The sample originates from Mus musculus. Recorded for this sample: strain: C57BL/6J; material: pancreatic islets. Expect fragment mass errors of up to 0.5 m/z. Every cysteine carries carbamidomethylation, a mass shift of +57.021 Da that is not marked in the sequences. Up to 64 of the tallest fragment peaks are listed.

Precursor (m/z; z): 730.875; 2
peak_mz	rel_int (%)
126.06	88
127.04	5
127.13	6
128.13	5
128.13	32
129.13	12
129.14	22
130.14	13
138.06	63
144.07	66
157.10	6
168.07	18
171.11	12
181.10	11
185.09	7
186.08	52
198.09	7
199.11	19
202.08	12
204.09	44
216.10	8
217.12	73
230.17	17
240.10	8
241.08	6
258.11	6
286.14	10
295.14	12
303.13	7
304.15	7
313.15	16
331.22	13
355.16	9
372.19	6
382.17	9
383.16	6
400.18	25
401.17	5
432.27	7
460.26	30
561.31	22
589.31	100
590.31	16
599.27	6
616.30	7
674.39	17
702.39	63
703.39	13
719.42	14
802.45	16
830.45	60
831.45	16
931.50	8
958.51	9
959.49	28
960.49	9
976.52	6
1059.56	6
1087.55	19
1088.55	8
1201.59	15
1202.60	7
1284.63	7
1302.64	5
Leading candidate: KEEDQATEILQR at M+1, 85%
Chemical formula: C60H102N18O24; Calculated mass: 1458.7314 Da; Precursor neutral mass: 1459.735 Da (M+1 peak); Stretches of unproven order: K1-E2, E3-D4, A6-T7, Q11-R12
Matched peaks:
157.10 y1-H2O
230.17 a2
240.10 b2-H2O
258.11 b2
286.14 y2-NH3
303.13 y2
802.45 b7
830.45 y7
831.45 y7 isotope
931.50 b8
958.51 y8